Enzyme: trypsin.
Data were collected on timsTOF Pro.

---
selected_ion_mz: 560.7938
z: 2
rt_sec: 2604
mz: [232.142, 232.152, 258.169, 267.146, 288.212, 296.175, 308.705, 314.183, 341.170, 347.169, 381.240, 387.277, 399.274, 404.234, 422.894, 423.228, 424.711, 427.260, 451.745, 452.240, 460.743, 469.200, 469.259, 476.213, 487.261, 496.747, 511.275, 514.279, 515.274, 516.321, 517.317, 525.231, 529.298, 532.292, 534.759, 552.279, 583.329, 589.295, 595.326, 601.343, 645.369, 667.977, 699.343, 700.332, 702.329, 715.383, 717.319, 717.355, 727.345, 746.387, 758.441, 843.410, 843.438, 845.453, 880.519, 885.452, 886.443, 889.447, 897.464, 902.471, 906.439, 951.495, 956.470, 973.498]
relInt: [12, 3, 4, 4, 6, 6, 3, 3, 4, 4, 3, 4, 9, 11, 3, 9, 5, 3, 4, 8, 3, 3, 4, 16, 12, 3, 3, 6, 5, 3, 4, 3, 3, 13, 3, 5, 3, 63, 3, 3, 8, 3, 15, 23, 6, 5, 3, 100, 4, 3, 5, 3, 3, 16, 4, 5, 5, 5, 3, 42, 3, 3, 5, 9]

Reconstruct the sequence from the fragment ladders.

With m/z 560.7938 and charge 2+, the precursor has a neutral mass of 1119.573 Da.

y-ion ladder, read starting at the C-terminus, from H2O plus a proton (19.018):
y2 232.142: +213.124 = perhaps G + R, or N + V (order unknown)
y3 347.169: +115.027 = D
y4 476.213: +129.044 = E
y5 589.295: +113.082 = L/I
y6 717.355: +128.060 = Q
y7 845.453: +128.098 = K
y8 902.471: +57.018 = G
y9 973.498: +71.027 = A
Subtract the last y ion from the whole peptide (MH+): 147.08 = F

b series | from N-terminus | start H+ (1.007):
b(n) 404.234: +403.227 = a gap of unknown composition
b(n) 532.292: +128.058 = Q
b(n) 645.369: +113.077 = L/I
b(n) 889.447: +244.078 = perhaps D + E, or M(+15.99) + P (order unknown)
The gap from the last b ion to the whole peptide (MH+, less water) is 213.12, which corresponds to perhaps G + R, or N + V (order unknown)

That gives FAGKQLED[213.124 Da]; these steps do not settle the rest. L = Leu or Ile.

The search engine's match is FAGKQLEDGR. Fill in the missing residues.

GR weighs 213.123, for the gap of 213.124.
Total: 1119.567 Da calculated, 1119.573 Da from the precursor.

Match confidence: secure
Peaks accounted for: 232.14: y2, 314.18: b6-18^2, 347.17: y3, 404.23: b4, 423.23: y7^2, 451.75: y8^2, 476.21: y4, 487.26: y9^2, 514.28: b5-18, 515.27: b5-17, 532.29: b5, 552.28: precursor-17^2, 589.30: y5, 645.37: b6, 699.34: y6-18, 700.33: y6-17, 717.36: y6, 845.45: y7, 885.45: y8-17, 889.45: b8, 902.47: y8, 956.47: y9-17, 973.50: y9